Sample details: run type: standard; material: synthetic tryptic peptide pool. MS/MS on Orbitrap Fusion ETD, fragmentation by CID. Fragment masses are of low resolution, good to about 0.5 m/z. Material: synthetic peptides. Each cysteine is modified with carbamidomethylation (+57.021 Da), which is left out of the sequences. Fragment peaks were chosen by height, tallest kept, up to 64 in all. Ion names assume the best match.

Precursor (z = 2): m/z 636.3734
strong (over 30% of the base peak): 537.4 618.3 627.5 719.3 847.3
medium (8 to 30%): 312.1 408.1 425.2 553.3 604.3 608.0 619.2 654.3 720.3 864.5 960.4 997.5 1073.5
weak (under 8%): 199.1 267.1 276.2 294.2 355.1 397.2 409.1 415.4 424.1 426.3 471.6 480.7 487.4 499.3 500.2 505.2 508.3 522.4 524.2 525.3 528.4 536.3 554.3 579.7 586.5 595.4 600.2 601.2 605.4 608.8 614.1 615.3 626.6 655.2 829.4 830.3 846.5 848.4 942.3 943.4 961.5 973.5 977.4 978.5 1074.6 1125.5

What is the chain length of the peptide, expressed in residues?
Residues: 11.

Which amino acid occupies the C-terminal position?
Lysine, symbol K.

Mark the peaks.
[(408.1, "y3"), (618.3, "y5"), (719.3, "y6"), (847.3, "y7"), (424.1, "y7++"), (960.4, "y8"), (1073.5, "y9"), (537.4, "y9++"), (199.1, "b2"), (312.1, "b3"), (425.2, "b4"), (553.3, "b5"), (654.3, "b6"), (864.5, "b8"), (978.5, "b9"), (1125.5, "b10"), (601.2, "y5-NH3"), (829.4, "y7-H2O"), (830.3, "y7-NH3"), (943.4, "y8-NH3"), (536.3, "b5-NH3"), (846.5, "b8-H2O"), (397.2, "a4"), (525.3, "a5"), (627.5, "precursor-H2O++"), (409.1, "y3 M+1"), (426.3, "b4 M+1"), (554.3, "b5 M+1"), (619.2, "y5 M+1"), (655.2, "b6 M+1"), (720.3, "y6 M+1"), (848.4, "y7 M+1"), (1074.6, "y9 M+1")]

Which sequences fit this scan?
VVIIQTPINM(ox)K 99%

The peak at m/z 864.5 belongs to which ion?
m/z 864.5, ion b8, the first 8 residues (VVIIQTPI), charge 1+.

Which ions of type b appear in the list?
b2, b3, b4, b5, b6, b8, b9 and b10.